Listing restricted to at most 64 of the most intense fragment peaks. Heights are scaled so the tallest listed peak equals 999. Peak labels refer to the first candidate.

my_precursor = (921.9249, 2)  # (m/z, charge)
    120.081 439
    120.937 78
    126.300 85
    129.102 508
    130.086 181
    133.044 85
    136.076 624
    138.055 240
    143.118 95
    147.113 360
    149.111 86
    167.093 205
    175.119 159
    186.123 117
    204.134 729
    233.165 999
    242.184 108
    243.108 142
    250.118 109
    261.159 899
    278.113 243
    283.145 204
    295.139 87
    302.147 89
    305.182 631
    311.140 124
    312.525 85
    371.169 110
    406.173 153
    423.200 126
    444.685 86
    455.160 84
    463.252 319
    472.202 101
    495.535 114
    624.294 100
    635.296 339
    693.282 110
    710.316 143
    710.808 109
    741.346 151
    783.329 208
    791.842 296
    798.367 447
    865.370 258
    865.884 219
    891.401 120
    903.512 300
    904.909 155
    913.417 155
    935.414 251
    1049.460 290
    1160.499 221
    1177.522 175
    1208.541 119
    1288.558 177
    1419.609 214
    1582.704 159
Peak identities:
ion	m/z
y(1) +K	147.11
y(2) +G	204.13
y(3) +T	305.18
y(5) +GT	463.25
y(6) +D(cam)	635.30
y(7) +Y	798.37
y(8) +H	935.41
y(9) +N	1049.46
y(10) +Q	1177.52
y(12) +NQ	1419.61
y(12) 2+	710.32
y(13) +Y	1582.70
y(13) 2+	791.84
y(14) 2+ +F	865.37
b(2) +IF	261.16
b(9)	1208.54
y(1)-H2O	129.10
y(1)-NH3	130.09
y(2)-H2O	186.12
y(10)-NH3	1160.50
y(11)-NH3	1288.56
y(13)-NH3 2+	783.33
b(7)-NH3	891.40
b(11)-NH3 2+	710.81
a(2)	233.17
precursor-NH3 2+	913.42
int. NQ	243.11
int. YN-CO	250.12
int. YN	278.11
int. FY-CO	283.15
int. FY	311.14
int. NQQ	371.17
int. YNQ	406.17
imm(F)	120.08
imm(Y)	136.08
ID: IFYNQQNHYD(cam)GTTGK 0.75
Observed mass: 1841.835 Da

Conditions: The protease used was trypsin. Mass spectrometer: Q Exactive HF. Fragmentation method: HCD.